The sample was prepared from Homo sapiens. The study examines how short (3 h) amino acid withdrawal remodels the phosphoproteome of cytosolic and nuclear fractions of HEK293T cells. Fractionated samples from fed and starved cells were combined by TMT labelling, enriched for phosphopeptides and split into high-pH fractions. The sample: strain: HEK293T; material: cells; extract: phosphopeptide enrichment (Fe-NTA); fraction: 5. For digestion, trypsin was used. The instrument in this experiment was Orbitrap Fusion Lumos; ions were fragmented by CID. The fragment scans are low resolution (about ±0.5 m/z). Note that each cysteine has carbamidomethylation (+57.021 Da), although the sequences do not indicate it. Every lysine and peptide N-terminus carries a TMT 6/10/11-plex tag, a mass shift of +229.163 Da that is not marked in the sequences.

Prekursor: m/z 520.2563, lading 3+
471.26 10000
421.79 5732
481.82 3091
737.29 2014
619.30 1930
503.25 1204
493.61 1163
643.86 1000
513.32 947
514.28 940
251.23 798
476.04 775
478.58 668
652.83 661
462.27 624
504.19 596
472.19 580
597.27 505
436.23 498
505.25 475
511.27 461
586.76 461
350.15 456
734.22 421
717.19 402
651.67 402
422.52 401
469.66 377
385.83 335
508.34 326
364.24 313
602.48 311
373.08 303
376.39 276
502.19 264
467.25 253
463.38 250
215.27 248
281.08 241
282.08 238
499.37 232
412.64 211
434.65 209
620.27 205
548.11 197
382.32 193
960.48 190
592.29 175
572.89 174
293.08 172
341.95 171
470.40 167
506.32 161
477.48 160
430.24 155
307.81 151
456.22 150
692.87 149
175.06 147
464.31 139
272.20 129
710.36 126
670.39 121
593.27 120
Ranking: {"RDLIDNS(+79.97)FNR": "confident, 99%"}
PTMs: phosphorylation on S7
Calculated monoisotopic mass: 1557.7504 Da
Error: -2.1 ppm
Intensity explained: 28%
Bond coverage: 4 of 9
Organism: Homo sapiens
Neutral mass: 1557.747 Da
Fragment assignments:
mz,ion
436.23,y3
717.19,y5
251.23,b2^2
364.24,b4^2
421.79,b5^2
619.30,y5-98
960.48,y8-98
513.32,b7-98^2
586.76,b8-98^2
643.86,b9-98^2
620.27,y5-98 13C